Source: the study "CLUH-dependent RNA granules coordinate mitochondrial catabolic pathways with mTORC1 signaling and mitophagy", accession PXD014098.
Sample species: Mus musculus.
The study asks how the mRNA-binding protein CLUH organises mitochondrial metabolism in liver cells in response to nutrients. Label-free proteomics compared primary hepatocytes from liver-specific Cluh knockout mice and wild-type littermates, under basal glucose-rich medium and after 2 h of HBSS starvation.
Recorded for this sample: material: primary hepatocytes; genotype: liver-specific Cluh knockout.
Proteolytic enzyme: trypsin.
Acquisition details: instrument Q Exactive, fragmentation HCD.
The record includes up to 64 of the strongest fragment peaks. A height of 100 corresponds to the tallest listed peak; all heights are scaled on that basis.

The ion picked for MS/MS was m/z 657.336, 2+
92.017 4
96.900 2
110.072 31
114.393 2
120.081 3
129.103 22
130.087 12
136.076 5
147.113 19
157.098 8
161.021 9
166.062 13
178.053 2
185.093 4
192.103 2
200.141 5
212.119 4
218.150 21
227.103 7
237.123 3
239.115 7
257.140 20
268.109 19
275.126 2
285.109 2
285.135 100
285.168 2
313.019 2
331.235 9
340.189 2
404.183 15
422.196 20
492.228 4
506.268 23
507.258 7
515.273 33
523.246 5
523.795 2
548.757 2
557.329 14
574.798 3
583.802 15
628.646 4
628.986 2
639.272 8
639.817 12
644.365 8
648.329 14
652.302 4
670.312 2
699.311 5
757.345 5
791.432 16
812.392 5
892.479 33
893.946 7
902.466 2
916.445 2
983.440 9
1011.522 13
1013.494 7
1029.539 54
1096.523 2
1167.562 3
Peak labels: 110.072 [H immonium], 120.081 [F immonium], 129.103 [y1-H2O], 130.087 [y1-NH3], 147.113 [y1], 157.098 [internal SP-CO], 185.093 [internal SP], 200.141 [y2-H2O], 218.150 [y2], 227.103 [internal PE], 239.115 [internal HT], 257.140 [a2], 275.126 [internal HH], 285.135 [b2], 331.235 [y3], 340.189 [internal PEI], 404.183 [b3-H2O], 422.196 [b3], 492.228 [b8 2+], 506.268 [y9-H2O 2+], 515.273 [y9 2+], 523.246 [b4], 557.329 [y5], 574.798 [y10-H2O 2+], 583.802 [y10 2+], 644.365 [y6], 648.329 [p-H2O 2+], 652.302 [b5-H2O], 670.312 [b5], 757.345 [b6], 791.432 [y7], 892.479 [y8], 983.440 [b8], 1011.522 [y9-H2O], 1029.539 [y9], 1096.523 [b9], 1167.562 [b10]
Likeliest peptide: FHHTFSPEIAK (high, 99%)
Elemental formula: C62H88N16O16
Calculated monoisotopic mass: 1312.6564 Da
Share of listed intensity explained: 80%
Bonds covered: 9 of 10
Protein's organism: Mus musculus
Precursor neutral mass: 1312.657 Da
Stretches of unproven order: P7-E8